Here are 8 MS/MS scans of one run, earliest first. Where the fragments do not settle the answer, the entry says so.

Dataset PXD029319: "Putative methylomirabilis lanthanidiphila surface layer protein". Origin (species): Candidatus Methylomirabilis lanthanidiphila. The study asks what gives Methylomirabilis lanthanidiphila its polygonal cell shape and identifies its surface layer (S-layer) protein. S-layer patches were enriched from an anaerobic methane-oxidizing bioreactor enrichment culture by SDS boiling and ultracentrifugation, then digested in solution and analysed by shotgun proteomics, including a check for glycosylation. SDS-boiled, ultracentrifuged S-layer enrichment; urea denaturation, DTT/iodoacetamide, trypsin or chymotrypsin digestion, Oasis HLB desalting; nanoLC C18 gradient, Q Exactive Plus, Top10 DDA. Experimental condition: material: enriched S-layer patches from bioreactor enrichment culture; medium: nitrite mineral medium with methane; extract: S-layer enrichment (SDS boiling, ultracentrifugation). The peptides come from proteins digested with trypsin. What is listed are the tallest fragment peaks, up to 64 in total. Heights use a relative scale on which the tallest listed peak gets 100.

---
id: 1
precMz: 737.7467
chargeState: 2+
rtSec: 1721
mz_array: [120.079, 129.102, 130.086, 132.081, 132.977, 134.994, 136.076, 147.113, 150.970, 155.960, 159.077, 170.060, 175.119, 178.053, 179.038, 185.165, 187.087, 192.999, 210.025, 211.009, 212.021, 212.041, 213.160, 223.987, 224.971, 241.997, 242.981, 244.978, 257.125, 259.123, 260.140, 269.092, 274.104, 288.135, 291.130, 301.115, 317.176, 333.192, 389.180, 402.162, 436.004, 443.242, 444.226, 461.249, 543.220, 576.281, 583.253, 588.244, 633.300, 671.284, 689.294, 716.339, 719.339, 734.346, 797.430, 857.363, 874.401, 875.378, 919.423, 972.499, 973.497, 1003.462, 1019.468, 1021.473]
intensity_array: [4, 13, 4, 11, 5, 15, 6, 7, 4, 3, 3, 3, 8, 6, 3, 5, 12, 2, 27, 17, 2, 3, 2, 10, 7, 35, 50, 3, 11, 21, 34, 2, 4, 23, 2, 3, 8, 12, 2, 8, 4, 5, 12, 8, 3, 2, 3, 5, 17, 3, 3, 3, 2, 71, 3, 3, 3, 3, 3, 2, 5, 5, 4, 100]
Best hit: unidentified

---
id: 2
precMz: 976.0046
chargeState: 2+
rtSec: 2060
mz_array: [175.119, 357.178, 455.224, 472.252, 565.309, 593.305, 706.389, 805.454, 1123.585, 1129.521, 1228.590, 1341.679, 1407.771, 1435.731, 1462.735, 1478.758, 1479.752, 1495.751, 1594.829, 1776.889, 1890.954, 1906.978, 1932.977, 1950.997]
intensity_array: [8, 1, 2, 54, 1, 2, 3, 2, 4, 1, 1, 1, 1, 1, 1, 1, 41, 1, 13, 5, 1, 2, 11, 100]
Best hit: GALDVHLVTNSTRDPAER (strong)
Calculated mass: 1949.9919 Da | Cleavages seen: 7 of 17 | Species: Candidatus Methylomirabilis
Fragment ions: 175.119 [y1] | 472.252 [y4] | 1495.751 [y13] | 1594.829 [y14] | 357.178 [b4] | 593.305 [b6] | 706.389 [b7] | 805.454 [b8] | 1479.752 [b14] | 1776.889 [b17] | 455.224 [y4-NH3] | 1129.521 [y10-NH3] | 1228.590 [y11-NH3] | 1341.679 [y12-NH3] | 1462.735 [b14-NH3] | 565.309 [a6] | 1950.997 [p]

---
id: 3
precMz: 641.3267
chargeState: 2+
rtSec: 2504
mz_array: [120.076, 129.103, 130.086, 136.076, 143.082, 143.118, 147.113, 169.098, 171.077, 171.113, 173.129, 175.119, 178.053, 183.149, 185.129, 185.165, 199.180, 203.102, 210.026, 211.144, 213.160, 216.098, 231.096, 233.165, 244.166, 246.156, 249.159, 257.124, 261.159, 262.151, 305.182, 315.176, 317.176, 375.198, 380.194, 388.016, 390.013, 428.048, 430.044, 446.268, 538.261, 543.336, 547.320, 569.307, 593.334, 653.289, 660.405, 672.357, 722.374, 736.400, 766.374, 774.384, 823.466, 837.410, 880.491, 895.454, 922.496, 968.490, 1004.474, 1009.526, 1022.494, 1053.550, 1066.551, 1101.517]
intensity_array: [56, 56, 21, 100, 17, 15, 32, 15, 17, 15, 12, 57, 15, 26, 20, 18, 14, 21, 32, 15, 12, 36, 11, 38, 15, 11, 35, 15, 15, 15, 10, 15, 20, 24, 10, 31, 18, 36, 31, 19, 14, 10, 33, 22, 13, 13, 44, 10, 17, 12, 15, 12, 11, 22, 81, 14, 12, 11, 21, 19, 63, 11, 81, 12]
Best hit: NTGEGYLTALSR (very strong)
Calculated mass: 1280.6361 Da | Cleavages seen: 9 of 11 | Species: Candidatus Methylomirabilis
Fragment ions: 175.119 [y1] | 262.151 [y2] | 446.268 [y4] | 547.320 [y5] | 660.405 [y6] | 823.466 [y7] | 880.491 [y8] | 1009.526 [y9] | 1066.551 [y10] | 216.098 [b2] | 136.076 [immonium Y]

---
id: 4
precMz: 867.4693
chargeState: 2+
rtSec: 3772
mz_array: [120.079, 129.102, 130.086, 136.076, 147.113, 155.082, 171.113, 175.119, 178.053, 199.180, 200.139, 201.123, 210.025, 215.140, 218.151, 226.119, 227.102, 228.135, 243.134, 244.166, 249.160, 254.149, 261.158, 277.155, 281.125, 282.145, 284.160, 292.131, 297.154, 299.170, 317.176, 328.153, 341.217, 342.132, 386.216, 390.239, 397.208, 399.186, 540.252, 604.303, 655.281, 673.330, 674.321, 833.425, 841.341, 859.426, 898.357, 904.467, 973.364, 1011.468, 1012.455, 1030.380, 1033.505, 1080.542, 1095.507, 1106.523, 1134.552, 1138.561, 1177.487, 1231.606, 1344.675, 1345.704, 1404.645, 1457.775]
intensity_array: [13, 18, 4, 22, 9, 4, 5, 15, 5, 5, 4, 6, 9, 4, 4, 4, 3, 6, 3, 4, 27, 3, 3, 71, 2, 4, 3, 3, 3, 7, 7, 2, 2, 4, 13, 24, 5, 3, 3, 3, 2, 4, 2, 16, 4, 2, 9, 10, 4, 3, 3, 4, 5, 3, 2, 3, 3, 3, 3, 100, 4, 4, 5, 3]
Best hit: IYIIPTEAPNAFATGR (very strong)
Calculated mass: 1732.9148 Da | Cleavages seen: 8 of 15 | Species: Candidatus Methylomirabilis
Fragment ions: 175.119 [y1] | 833.425 [y8] | 904.467 [y9] | 1033.505 [y10] | 1134.552 [y11] | 1231.606 [y12] | 1457.775 [y14] | 277.155 [b2] | 390.239 [b3] | 386.216 [y4-H2O] | 249.160 [a2] | 328.153 [internal PTE] | 399.186 [internal PTEA] | 120.079 [immonium F] | 136.076 [immonium Y]

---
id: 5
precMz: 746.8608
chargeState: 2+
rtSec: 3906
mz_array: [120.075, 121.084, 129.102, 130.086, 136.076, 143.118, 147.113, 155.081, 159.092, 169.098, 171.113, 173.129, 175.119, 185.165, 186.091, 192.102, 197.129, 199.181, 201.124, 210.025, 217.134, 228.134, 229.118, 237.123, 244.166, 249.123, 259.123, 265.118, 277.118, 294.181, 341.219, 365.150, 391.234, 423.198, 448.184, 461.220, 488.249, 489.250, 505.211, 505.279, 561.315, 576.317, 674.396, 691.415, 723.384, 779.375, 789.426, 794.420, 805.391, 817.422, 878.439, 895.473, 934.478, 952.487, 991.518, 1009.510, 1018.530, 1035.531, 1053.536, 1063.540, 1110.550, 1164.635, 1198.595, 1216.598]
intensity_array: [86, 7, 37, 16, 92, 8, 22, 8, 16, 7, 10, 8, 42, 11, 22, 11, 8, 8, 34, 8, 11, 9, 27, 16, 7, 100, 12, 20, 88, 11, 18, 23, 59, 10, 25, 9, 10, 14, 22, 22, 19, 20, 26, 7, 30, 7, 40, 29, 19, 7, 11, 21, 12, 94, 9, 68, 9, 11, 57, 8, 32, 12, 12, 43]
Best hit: FEYTGTAFANPFK (very strong)
Calculated mass: 1491.7034 Da | Cleavages seen: 11 of 12 | Species: Candidatus Methylomirabilis
Fragment ions: 147.113 [y1] | 294.181 [y2] | 391.234 [y3] | 505.279 [y4] | 576.317 [y5] | 723.384 [y6] | 794.420 [y7] | 895.473 [y8] | 952.487 [y9] | 1053.536 [y10] | 1216.598 [y11] | 277.118 [b2] | 129.102 [y1-H2O] | 130.086 [y1-NH3] | 488.249 [y4-NH3] | 878.439 [y8-NH3] | 934.478 [y9-H2O] | 1035.531 [y10-H2O] | 1198.595 [y11-H2O] | 249.123 [a2] | 237.123 [internal YT-CO] | 265.118 [internal YT] | 136.076 [immonium Y]

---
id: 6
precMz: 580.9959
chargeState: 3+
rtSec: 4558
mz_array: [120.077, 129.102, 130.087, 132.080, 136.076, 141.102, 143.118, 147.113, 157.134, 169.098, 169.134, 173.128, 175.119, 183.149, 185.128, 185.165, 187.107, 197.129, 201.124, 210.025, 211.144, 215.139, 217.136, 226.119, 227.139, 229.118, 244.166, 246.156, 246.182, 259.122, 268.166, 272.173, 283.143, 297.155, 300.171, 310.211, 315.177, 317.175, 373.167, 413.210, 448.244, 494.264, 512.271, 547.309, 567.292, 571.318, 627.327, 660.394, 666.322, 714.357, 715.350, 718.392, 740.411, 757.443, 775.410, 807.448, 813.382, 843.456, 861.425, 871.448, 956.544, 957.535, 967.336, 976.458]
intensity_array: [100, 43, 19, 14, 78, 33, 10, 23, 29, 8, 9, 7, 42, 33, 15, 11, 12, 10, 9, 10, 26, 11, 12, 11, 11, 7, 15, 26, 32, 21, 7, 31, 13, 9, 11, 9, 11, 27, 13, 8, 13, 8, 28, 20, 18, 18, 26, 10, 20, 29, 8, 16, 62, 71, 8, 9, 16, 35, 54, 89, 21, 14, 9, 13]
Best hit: RPFPEIMIPLVSDVK (very strong)
Calculated mass: 1739.9644 Da | Cleavages seen: 9 of 14 | Species: Candidatus Methylomirabilis
Fragment ions: 147.113 [y1] | 246.182 [y2] | 448.244 [y4] | 547.309 [y5] | 660.394 [y6] | 757.443 [y7] | 627.327 [b5] | 740.411 [b6] | 871.448 [b7] | 129.102 [y1-H2O] | 130.087 [y1-NH3] | 843.456 [a7] | 310.211 [internal PLV] | 512.271 [internal PLVSD] | 715.350 [internal PFPEIM]

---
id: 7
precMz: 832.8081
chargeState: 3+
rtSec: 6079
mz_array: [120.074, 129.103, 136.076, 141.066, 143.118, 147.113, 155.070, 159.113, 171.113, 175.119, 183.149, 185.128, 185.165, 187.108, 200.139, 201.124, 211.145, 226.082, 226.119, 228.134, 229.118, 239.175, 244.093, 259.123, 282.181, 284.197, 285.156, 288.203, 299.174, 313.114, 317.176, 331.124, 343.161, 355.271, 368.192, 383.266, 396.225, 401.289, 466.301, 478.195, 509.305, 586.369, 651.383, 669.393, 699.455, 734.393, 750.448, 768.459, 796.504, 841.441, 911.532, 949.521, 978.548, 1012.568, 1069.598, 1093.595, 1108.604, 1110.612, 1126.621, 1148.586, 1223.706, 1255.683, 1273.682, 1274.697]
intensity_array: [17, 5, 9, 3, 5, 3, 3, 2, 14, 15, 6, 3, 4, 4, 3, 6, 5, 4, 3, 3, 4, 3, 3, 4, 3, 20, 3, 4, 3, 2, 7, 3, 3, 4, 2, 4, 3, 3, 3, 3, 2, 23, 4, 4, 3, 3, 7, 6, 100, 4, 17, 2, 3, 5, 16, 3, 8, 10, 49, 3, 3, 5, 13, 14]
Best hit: VALVGQTVVENLFGGTDPIGQIIR (strong)
Calculated mass: 2495.3748 Da | Cleavages seen: 17 of 23 | Species: Candidatus Methylomirabilis
Fragment ions: 175.119 [y1] | 288.203 [y2] | 401.289 [y3] | 586.369 [y5] | 699.455 [y6] | 796.504 [y7] | 911.532 [y8] | 1012.568 [y9] | 1069.598 [y10] | 1126.621 [y11] | 1273.682 [y12] | 171.113 [b2] | 284.197 [b3] | 383.266 [b4] | 669.393 [b7] | 768.459 [b8] | 1110.612 [b11] | 1223.706 [b12] | 1108.604 [y11-H2O] | 1255.683 [y12-H2O] | 651.383 [b7-H2O] | 750.448 [b8-H2O] | 1093.595 [b11-NH3] | 143.118 [a2] | 355.271 [a4] | 183.149 [internal PI-CO] | 185.128 [internal AL] | 200.139 [internal NL-CO] | 201.124 [internal TV] | 211.145 [internal PI] | 226.082 [internal EN-H2O] | 228.134 [internal NL] | 229.118 [internal VE] | 244.093 [internal EN] | 285.156 [internal VGQ] | 299.174 [internal IGQ] | 331.124 [internal GGTD] | 343.161 [internal VEN] | 396.225 [internal PIGQ] | 509.305 [internal PIGQI]

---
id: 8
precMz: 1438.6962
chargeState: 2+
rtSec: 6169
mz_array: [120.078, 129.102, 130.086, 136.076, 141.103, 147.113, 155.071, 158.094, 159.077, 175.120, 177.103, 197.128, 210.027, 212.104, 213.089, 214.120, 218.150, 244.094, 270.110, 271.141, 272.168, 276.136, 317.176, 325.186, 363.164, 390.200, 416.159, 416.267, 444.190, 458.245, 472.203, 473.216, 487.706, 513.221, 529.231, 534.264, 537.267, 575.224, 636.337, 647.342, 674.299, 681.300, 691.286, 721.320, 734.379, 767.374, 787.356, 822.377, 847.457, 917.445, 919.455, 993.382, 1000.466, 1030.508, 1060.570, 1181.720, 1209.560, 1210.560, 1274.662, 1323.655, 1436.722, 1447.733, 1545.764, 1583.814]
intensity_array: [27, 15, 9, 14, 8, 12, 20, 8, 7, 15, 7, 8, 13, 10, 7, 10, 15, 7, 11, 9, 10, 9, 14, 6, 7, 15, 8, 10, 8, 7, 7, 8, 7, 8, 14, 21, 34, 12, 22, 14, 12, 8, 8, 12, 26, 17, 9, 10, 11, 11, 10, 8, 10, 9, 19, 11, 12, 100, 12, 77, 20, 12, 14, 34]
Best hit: SMSAGFAGIDNELFILPNTMMVFGDAK (strong)
Calculated mass: 2875.3595 Da | Cleavages seen: 11 of 26 | Species: Candidatus Methylomirabilis
Fragment ions: 147.113 [y1] | 218.150 [y2] | 390.200 [y4] | 537.267 [y5] | 636.337 [y6] | 767.374 [y7] | 1210.560 [y11] | 1323.655 [y12] | 1436.722 [y13] | 1583.814 [y14] | 822.377 [b9] | 129.102 [y1-H2O] | 130.086 [y1-NH3] | 416.159 [b5-H2O] | 691.286 [b8-H2O] | 159.077 [internal SA] | 212.104 [internal PN] | 244.094 [internal NE] | 276.136 [internal AGF] | 325.186 [internal LPN] | 363.164 [internal SAGF] | 444.190 [internal PNTM] | 472.203 [internal IDNE] | 674.299 [internal PNTMMV] | 120.078 [immonium F]